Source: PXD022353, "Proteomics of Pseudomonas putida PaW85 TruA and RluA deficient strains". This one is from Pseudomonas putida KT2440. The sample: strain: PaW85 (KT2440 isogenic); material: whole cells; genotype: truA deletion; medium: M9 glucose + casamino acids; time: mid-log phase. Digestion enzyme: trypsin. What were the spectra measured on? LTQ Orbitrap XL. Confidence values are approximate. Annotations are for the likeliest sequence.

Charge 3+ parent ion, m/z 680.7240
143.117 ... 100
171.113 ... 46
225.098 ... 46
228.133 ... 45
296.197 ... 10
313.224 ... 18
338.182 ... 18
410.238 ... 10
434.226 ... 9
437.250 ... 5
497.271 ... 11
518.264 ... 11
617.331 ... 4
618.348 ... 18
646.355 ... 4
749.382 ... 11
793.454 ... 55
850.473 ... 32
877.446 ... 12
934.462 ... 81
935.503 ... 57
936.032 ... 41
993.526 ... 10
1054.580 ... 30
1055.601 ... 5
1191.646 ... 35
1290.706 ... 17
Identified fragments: 1054.580 y11, 1191.646 y12 +H, 1290.706 y13 +V, 793.454 y16++ +PVV, 850.473 y17++ +N, 171.113 b2 +AV, 228.133 b3 +G, 437.250 b5-H2O, 143.117 a2, 296.197 int PVV, 410.238 int NPVV
Possible sequences: {"AVGINPVVVHGGGPQIGDLLK": "90%"}
Monoisotopic mass: 2039.1528 Da; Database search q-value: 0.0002; Protein's organism: Pseudomonas putida; Neutral mass: 2039.150 Da; Residues the ladder does not order: A1-V2, P6-V8, G11-K21
Likely interfering peptide: SHLVKEIDALGGAMALATDK, 3+, precursor 680.70. Ions: 225.098 b2, 338.182 b3, 434.226 y4, 618.348 y6, 749.382 y7, 877.446 y9, 934.462 y10, 993.526 b9